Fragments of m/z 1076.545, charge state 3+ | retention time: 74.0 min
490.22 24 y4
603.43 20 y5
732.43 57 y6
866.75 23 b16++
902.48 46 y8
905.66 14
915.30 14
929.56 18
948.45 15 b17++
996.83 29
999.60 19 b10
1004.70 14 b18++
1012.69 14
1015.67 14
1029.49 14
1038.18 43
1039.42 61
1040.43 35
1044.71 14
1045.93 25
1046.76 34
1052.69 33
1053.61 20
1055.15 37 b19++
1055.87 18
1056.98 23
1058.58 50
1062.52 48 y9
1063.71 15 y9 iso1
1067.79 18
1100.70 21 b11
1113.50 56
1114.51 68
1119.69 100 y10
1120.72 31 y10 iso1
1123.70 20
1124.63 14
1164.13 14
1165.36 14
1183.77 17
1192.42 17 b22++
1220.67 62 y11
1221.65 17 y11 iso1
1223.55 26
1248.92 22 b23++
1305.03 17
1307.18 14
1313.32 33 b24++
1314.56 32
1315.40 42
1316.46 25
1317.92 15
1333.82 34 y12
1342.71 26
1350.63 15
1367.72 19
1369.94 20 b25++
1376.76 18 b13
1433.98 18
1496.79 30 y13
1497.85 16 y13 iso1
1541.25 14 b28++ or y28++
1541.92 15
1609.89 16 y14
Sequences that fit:
  FVLSAGHSSLTLYNQLYLTGC(cam)GLELDDLK (prob. 0.99)
PTMs: carbamidomethylation on C21
Share of listed intensity explained: 44%
Backbone bonds with an ion: 14 of 28
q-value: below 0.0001
Precursor neutral mass: 3226.613 Da

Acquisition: Taxonomy: Cutibacterium granulosum DSM 20700. The protein sample was treated with trypsin for digestion. MS2 spectra: CID, acquired on Orbitrap Fusion Lumos. MS2 resolution: low (0.5 m/z tolerance).